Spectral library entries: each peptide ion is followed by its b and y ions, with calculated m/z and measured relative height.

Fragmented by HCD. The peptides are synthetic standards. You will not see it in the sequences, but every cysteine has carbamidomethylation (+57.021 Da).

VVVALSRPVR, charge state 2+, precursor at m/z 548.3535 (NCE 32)
m/z 175.119: 867 y1
m/z 199.144: 999 b2
m/z 298.213: 280 b3
m/z 364.232: 97 y6(2+)
m/z 369.250: 194 b4
m/z 371.240: 305 y3
m/z 399.751: 107 y7(2+)
m/z 449.285: 533 y8(2+)
m/z 498.819: 286 y9(2+)
m/z 527.341: 185 y4
m/z 614.373: 155 y5
m/z 725.467: 186 b7
m/z 727.457: 101 y6
m/z 798.494: 192 y7
m/z 897.563: 282 y8
m/z 921.588: 443 b9

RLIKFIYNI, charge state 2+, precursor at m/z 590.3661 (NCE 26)
m/z 132.102: 126 y1
m/z 246.145: 615 y2
m/z 383.277: 298 b3
m/z 409.208: 263 y3
m/z 467.797: 247 b7(2+)
m/z 511.371: 190 b4
m/z 524.819: 487 b8(2+)
m/z 658.440: 165 b5
m/z 771.524: 844 b6
m/z 934.587: 999 b7

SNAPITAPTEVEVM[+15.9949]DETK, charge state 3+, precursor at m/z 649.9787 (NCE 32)
m/z 147.113: 109 y1
m/z 202.082: 999 b2
m/z 248.160: 20 y2
m/z 273.119: 265 b3
m/z 370.172: 31 b4
m/z 483.256: 20 b5
m/z 492.230: 26 y4
m/z 584.304: 30 b6
m/z 639.265: 74 y5
m/z 647.298: 86 y11(2+)
m/z 655.341: 153 b7
m/z 738.334: 104 y6
m/z 752.394: 31 b8
m/z 838.408: 45 y15(2+)
m/z 867.376: 109 y7
m/z 966.445: 68 y8
m/z 982.484: 44 b10
m/z 1095.487: 35 y9
m/z 1293.588: 78 y11
m/z 1465.673: 27 y13

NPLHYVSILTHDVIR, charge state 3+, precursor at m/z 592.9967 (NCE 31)
m/z 175.119: 210 y1
m/z 212.103: 240 b2
m/z 288.203: 59 y2
m/z 320.182: 645 y5(2+)
m/z 325.187: 342 b3
m/z 362.692: 19 b6(2+)
m/z 370.706: 436 y6(2+)
m/z 387.271: 314 y3
m/z 406.208: 73 b7(2+)
m/z 427.248: 235 y7(2+)
m/z 462.246: 182 b4
m/z 462.751: 27 b8(2+)
m/z 483.790: 89 y8(2+)
m/z 502.298: 624 y4
m/z 519.293: 12 b9(2+)
m/z 527.306: 223 y9(2+)
m/z 569.816: 39 b10(2+)
m/z 576.840: 203 y10(2+)
m/z 625.309: 120 b5
m/z 638.346: 22 b11(2+)
m/z 639.357: 791 y5
m/z 658.372: 510 y11(2+)
m/z 695.859: 69 b12(2+)
m/z 724.378: 153 b6
m/z 726.902: 982 y12(2+)
m/z 740.405: 999 y6
m/z 745.394: 36 b13(2+)
m/z 783.444: 138 y13(2+)
m/z 811.410: 256 b7
m/z 831.970: 42 y14(2+)
m/z 853.489: 484 y7
m/z 924.494: 139 b8
m/z 966.573: 100 y8
m/z 1037.578: 84 b9
m/z 1053.605: 330 y9
m/z 1138.625: 30 b10
m/z 1152.674: 252 y10
m/z 1315.737: 113 y11

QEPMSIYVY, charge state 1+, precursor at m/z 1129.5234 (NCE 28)
m/z 182.081: 17 y1
m/z 258.108: 582 b2
m/z 281.150: 85 y2
m/z 355.161: 293 b3
m/z 444.213: 61 y3
m/z 486.202: 325 b4
m/z 573.234: 474 b5
m/z 644.329: 21 y5
m/z 686.318: 745 b6
m/z 849.381: 740 b7
m/z 872.422: 999 y7
m/z 948.450: 474 b8

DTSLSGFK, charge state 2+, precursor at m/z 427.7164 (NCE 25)
m/z 147.113: 40 y1
m/z 217.082: 227 b2
m/z 276.163: 7 y5(2+)
m/z 294.181: 25 y2
m/z 304.114: 16 b3
m/z 319.679: 8 y6(2+)
m/z 351.203: 75 y3
m/z 370.203: 33 y7(2+)
m/z 417.198: 4 b4
m/z 438.235: 289 y4
m/z 504.230: 3 b5
m/z 551.319: 205 y5
m/z 638.351: 999 y6
m/z 708.320: 1 b7
m/z 739.398: 16 y7

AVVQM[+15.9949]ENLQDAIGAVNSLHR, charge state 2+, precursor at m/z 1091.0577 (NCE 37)
m/z 171.113: 316 b2
m/z 175.119: 604 y1
m/z 270.181: 116 b3
m/z 312.178: 205 y2
m/z 398.240: 104 b4
m/z 425.262: 63 y3
m/z 512.294: 143 y4
m/z 545.275: 93 b5
m/z 626.337: 354 y5
m/z 674.318: 55 b6
m/z 697.381: 37 y13(2+)
m/z 725.405: 200 y6
m/z 788.361: 43 b7
m/z 796.442: 174 y7
m/z 853.464: 999 y8
m/z 966.548: 381 y9
m/z 1037.585: 796 y10
m/z 1152.612: 496 y11
m/z 1280.671: 455 y12
m/z 1393.755: 249 y13
m/z 1507.798: 155 y14
m/z 1636.840: 132 y15

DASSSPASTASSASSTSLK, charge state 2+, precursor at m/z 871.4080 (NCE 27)
m/z 147.113: 28 y1
m/z 187.071: 88 b2
m/z 274.103: 129 b3
m/z 347.229: 38 y3
m/z 361.135: 17 b4
m/z 448.167: 106 b5
m/z 448.277: 19 y4
m/z 535.309: 39 y5
m/z 616.257: 34 b7
m/z 622.341: 71 y6
m/z 647.828: 736 y14(2+)
m/z 691.344: 204 y15(2+)
m/z 693.378: 47 y7
m/z 703.289: 25 b8
m/z 734.860: 22 y16(2+)
m/z 778.376: 26 y17(2+)
m/z 780.410: 88 y8
m/z 804.337: 18 b9
m/z 867.442: 229 y9
m/z 938.479: 230 y10
m/z 962.406: 16 b11
m/z 1039.527: 211 y11
m/z 1120.475: 13 b13
m/z 1126.559: 249 y12
m/z 1197.596: 81 y13
m/z 1294.649: 999 y14
m/z 1381.681: 121 y15
m/z 1468.713: 30 y16

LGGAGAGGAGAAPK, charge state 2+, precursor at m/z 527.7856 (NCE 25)
m/z 147.113: 21 y1
m/z 171.113: 162 b2
m/z 228.134: 326 b3
m/z 244.166: 380 y2
m/z 299.171: 408 b4
m/z 314.674: 4 y8(2+)
m/z 315.203: 128 y3
m/z 350.193: 9 y9(2+)
m/z 356.193: 119 b5
m/z 378.704: 71 y10(2+)
m/z 386.240: 22 y4
m/z 414.222: 77 y11(2+)
m/z 427.230: 335 b6
m/z 442.733: 297 y12(2+)
m/z 471.244: 257 y13(2+)
m/z 484.251: 41 b7
m/z 514.298: 59 y6
m/z 541.273: 14 b8
m/z 571.320: 203 y7
m/z 612.310: 26 b9
m/z 628.341: 999 y8
m/z 669.331: 6 b10
m/z 699.378: 285 y9
m/z 740.369: 38 b11
m/z 756.400: 801 y10
m/z 811.406: 100 b12
m/z 827.437: 92 y11
m/z 884.458: 127 y12
m/z 908.458: 7 b13
m/z 941.480: 187 y13

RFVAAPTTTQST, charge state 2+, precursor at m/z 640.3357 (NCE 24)
m/z 120.066: 63 y1
m/z 207.098: 369 y2
m/z 304.177: 15 b2
m/z 321.690: 29 b6(2+)
m/z 335.156: 139 y3
m/z 372.214: 52 b7(2+)
m/z 403.245: 102 b3
m/z 422.737: 29 b8(2+)
m/z 436.204: 73 y4
m/z 473.261: 66 b9(2+)
m/z 474.282: 169 b4
m/z 537.291: 88 b10(2+)
m/z 545.319: 999 b5
m/z 580.807: 524 b11(2+)
m/z 638.299: 8 y6
m/z 642.372: 24 b6
m/z 735.352: 308 y7
m/z 743.420: 195 b7
m/z 806.389: 49 y8
m/z 844.468: 273 b8
m/z 877.426: 13 y9
m/z 945.515: 270 b9
m/z 976.495: 2 y10
m/z 1073.574: 341 b10
m/z 1160.606: 13 b11

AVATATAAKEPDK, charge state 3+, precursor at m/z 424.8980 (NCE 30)
m/z 147.113: 559 y1
m/z 171.113: 842 b2
m/z 359.193: 593 y3
m/z 379.706: 189 y7(2+)
m/z 430.230: 434 y8(2+)
m/z 465.748: 441 y9(2+)
m/z 488.235: 170 y4
m/z 516.272: 511 y10(2+)
m/z 551.791: 999 y11(2+)
m/z 687.367: 368 y6
m/z 758.404: 448 y7
m/z 859.452: 464 y8
m/z 930.489: 351 y9